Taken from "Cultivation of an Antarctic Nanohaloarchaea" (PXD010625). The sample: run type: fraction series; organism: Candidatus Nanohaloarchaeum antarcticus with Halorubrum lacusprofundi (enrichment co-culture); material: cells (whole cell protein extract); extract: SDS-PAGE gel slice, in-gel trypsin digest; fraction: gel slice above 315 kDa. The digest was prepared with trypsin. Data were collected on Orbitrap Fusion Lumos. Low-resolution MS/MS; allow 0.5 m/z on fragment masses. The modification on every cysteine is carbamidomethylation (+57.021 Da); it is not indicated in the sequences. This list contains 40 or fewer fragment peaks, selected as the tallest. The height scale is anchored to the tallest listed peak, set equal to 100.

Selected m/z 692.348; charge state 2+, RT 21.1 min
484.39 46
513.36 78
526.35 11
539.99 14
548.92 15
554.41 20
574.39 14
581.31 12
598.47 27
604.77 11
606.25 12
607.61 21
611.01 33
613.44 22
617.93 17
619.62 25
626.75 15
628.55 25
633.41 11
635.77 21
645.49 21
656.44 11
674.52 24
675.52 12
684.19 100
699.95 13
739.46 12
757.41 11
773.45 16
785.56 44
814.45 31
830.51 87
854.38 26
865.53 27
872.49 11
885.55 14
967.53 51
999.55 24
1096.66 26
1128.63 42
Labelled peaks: 574.39 = y6; 645.49 = y7; 773.45 = y8; 830.51 = y9; 967.53 = y10; 484.39 = y10^2; 1096.66 = y11; 548.92 = y11^2; 598.47 = y12^2; 554.41 = b5; 739.46 = b7; 526.35 = a5
Candidates, best first: {"TSVEHGQAGIGATR": 0.80}